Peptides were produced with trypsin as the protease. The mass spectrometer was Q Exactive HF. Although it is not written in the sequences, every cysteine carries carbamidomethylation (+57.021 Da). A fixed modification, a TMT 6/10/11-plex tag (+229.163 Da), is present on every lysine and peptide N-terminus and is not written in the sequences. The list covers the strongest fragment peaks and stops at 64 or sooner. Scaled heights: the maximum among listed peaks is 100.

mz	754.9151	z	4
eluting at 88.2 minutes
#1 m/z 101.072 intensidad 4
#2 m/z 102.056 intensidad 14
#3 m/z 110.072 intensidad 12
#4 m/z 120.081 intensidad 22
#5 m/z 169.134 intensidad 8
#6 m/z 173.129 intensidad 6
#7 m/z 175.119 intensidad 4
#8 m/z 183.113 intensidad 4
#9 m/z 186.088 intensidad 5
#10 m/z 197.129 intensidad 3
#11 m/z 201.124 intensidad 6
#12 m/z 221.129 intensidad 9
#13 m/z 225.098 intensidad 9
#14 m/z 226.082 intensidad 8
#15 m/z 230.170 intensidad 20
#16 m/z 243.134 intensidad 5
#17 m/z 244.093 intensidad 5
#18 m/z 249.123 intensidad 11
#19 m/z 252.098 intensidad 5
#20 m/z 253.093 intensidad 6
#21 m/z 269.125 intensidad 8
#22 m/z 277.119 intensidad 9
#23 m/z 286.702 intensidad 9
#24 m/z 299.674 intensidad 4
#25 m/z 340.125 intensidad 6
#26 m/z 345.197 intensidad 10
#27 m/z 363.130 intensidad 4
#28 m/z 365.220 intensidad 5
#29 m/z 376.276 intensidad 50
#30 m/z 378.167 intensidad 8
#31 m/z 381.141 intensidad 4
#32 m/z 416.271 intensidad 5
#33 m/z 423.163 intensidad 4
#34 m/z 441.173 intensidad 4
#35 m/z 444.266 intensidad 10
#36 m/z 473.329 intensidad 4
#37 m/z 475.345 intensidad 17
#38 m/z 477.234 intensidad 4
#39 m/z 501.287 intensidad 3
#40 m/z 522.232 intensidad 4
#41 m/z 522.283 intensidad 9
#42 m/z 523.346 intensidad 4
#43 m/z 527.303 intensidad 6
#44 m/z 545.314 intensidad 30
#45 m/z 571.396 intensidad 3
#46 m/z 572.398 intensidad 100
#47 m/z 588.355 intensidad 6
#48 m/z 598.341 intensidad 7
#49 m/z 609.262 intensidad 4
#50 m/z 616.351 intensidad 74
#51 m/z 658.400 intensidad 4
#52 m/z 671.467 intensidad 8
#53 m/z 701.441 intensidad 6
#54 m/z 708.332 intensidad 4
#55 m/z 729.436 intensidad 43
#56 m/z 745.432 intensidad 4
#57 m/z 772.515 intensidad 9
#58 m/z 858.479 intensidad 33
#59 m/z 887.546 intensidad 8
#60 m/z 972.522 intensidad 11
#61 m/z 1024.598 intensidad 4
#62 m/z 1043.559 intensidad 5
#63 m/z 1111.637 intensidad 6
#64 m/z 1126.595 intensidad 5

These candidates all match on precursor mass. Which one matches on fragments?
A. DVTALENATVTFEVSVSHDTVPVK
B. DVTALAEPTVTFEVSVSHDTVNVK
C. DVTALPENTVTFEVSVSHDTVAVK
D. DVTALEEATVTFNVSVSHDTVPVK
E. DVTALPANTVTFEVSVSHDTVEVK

A (DVTALENATVTFEVSVSHDTVPVK). The number of matched b and y ions is 17 for A, 7 for B, 7 for C, 15 for D and 7 for E.

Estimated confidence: 99%
Interpreted peaks: 572.40 is y3+ | 616.35 is b4+ | 376.28 is y1+ | 729.44 is b5+ | 858.48 is b6+ | 545.31 is b3+ | 120.08 is imm F | 230.17 is tag ion | 475.35 is y2+ | 102.06 is imm E | 110.07 is imm H | 249.12 is internal TF | 972.52 is b7+ | 444.27 is b2+ | 345.20 is b1+ | 225.10 is internal SH | 772.52 is y5+ | 221.13 is internal TF-CO | 277.12 is internal FE | 286.70 is y3++ | 169.13 is internal VP-CO | 226.08 is internal EN-H2O | 887.55 is y6+ | 671.47 is y4+ | 378.17 is internal TFE | 598.34 is b4-H2O+ | 527.30 is b3-H2O+ | 588.36 is a4+ | 701.44 is a5+ | 1111.64 is y8+ | 340.13 is internal SHD | 173.13 is internal VT-CO | 253.09 is internal HD | 201.12 is internal VT | 1043.56 is b8+ | 244.09 is internal EN | 186.09 is internal NA | 416.27 is a2+ | 243.13 is internal LE | 1126.60 is b9-H2O+ | 477.23 is internal VTFE | 183.11 is internal VT-H2O | 441.17 is internal SHDT | 1024.60 is y7+ | 197.13 is internal VP